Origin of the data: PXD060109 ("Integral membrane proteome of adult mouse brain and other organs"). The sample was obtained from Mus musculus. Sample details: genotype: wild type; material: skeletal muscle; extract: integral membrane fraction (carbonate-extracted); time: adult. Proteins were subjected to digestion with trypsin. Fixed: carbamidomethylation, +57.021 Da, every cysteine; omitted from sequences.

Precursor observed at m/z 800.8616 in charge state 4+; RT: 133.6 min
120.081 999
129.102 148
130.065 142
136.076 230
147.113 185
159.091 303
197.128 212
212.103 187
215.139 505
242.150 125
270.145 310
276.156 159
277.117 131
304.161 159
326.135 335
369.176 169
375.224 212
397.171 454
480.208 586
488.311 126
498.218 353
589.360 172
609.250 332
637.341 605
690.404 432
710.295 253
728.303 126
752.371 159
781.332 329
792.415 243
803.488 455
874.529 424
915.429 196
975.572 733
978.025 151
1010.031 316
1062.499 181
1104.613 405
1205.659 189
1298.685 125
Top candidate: ELFEFHVM[+15.9949]QTDPNWSNFFYDPQQHK, low
Precursor neutral mass: 3199.417 Da
What each peak is: 120.081 [imm F] | 129.102 [y_1-H2O] | 136.076 [imm Y] | 147.113 [y_1] | 159.091 [imm W] | 215.139 [a_2] | 637.341 [y_5] | 752.371 [y_6] | 915.429 [y_7] | 1062.499 [y_8]